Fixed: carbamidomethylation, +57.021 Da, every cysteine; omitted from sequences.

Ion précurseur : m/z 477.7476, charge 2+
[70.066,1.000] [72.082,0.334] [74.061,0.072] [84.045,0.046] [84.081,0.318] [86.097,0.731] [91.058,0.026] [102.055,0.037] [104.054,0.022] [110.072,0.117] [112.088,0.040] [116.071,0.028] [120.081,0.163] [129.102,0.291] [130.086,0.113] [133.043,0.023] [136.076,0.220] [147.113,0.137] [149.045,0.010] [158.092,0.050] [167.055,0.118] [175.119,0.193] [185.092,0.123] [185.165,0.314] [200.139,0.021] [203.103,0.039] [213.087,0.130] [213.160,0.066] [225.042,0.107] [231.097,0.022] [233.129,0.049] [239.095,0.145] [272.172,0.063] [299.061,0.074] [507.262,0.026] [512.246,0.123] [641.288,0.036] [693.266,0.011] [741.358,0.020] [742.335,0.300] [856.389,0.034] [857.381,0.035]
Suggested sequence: LVTEYSSR
Posterior probability: 0.98
PTMs: none
Elemental formula: C41H67N11O15
Error: -1.2 ppm
Matched intensity: 47%
Backbone bonds with an ion: 4 of 7
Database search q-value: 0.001
Observed mass: 953.481 Da
Fragment matches:
72.082	imm(V)
74.061	imm(T)
84.045	imm(E-18)
86.097	imm(L/I)
102.055	imm(E)
112.088	imm(R-17)
136.076	imm(Y)
158.092	y1-17
175.119	y1
185.165	a2
203.103	internal-TE-28
213.087	internal-TE-18
213.160	b2
231.097	internal-TE
512.246	y4
641.288	y5
742.335	y6

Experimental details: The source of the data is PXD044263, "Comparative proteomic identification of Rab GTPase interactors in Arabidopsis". The sample was prepared from Arabidopsis thaliana. Sample conditions: strain: Col-0; material: roots; treatment: naphthyl acetic acid; dose: 5 µM; time: 3 days after treatment (17 days growth); medium: 0.3x Murashige and Skoog, 1% sucrose, liquid; extract: anti-GFP co-immunoprecipitation of crosslinked microsomes. The proteins had been digested by trypsin. Spectra were acquired on Q Exactive.